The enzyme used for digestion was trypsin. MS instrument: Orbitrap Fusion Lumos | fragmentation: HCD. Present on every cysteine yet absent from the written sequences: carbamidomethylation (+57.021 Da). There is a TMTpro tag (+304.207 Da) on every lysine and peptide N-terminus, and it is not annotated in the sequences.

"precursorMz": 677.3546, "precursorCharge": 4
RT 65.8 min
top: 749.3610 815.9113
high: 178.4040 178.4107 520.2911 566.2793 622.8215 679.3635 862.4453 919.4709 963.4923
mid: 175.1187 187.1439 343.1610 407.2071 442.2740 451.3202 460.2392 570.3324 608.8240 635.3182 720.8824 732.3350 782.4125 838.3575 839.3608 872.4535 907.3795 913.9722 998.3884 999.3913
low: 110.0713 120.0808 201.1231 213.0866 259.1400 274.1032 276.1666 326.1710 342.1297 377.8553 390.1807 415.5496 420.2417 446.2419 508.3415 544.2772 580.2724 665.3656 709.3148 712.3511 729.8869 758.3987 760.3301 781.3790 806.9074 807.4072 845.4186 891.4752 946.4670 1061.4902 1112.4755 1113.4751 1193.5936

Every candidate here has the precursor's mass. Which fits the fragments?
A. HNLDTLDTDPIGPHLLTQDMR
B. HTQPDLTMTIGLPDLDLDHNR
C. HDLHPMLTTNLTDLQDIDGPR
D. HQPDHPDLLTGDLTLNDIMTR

Choice D (HQPDHPDLLTGDLTLNDIMTR). Matched b and y ions per candidate: 2 for A, 2 for B, 2 for C and 23 for D.

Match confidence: 99%
What each peak is:
110.0713 immonium H
175.1187 y(1)
213.0866 internal PD
259.1400 y(2)-NH3
274.1032 internal TGD
276.1666 y(2)
326.1710 internal PDL
343.1610 internal LND
377.8553 b(7)^3
390.1807 y(3)-NH3
407.2071 y(3)
415.5496 b(8)^3
442.2740 b(1)
460.2392 b(5)^2
520.2911 y(4)
544.2772 b(12)^3
566.2793 b(7)^2
570.3324 b(2)
622.8215 b(8)^2
635.3182 y(5)
679.3635 b(9)^2
720.8824 b(10)-H2O^2
729.8869 b(10)^2
732.3350 y(6)-NH3
749.3610 y(6)
758.3987 b(11)^2
782.4125 b(4)
806.9074 b(12)-H2O^2
807.4072 b(12)-H2O^2 iso1
815.9113 b(12)^2
845.4186 y(7)-NH3
862.4453 y(7)
872.4535 b(13)^2
891.4752 a(5)
913.9722 b(14)-H2O^2
919.4709 b(5)
946.4670 y(8)-NH3
963.4923 y(8)